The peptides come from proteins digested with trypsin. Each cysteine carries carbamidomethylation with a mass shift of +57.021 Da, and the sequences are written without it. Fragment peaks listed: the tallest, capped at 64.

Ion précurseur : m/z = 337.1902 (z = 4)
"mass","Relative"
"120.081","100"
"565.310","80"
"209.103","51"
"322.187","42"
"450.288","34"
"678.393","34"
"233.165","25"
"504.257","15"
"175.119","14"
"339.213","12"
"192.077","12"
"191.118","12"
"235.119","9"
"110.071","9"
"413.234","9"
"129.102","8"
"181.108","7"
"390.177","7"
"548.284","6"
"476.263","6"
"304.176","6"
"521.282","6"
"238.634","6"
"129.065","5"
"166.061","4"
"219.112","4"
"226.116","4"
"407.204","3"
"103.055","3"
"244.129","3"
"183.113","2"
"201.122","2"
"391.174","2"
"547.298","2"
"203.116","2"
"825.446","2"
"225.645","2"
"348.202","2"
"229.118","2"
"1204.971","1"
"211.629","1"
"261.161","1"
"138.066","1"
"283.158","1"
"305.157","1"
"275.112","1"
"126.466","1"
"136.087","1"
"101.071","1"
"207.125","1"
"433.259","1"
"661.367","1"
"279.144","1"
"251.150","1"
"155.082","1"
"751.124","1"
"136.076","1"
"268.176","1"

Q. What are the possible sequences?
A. AHLQAFIDKFR
Posterior probability: 99%
Alternatives: none in contention

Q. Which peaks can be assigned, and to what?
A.
* 101.071 = imm Q
* 110.071 = imm H
* 120.081 = imm F
* 175.119 = y1
* 181.108 = a2
* 191.118 = int. AF-CO
* 201.122 = int. ID-CO
* 209.103 = b2
* 219.112 = int. AF
* 225.645 = y3^2
* 229.118 = int. ID
* 233.165 = int. FI-CO
* 244.129 = int. DK
* 251.150 = int. HL
* 261.161 = int. FI
* 283.158 = y4^2
* 304.176 = b3-H2O
* 305.157 = y2-NH3
* 322.187 = b3
* 413.234 = y6^2
* 433.259 = y3-NH3
* 504.257 = b5-NH3
* 521.282 = b5
* 547.298 = y4-H2O
* 548.284 = y4-NH3
* 565.310 = y4
* 661.367 = y5-NH3
* 678.393 = y5

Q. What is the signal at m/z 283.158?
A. Peak m/z 283.158 -> y4^2: the last 4 residues (DKFR), charge 2+.

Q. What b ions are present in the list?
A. b2, b3 and b5.

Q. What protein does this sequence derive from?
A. ABC transporter domain-containing protein (SMACR_00638, A0A8S8ZE05), residues 473 to 483.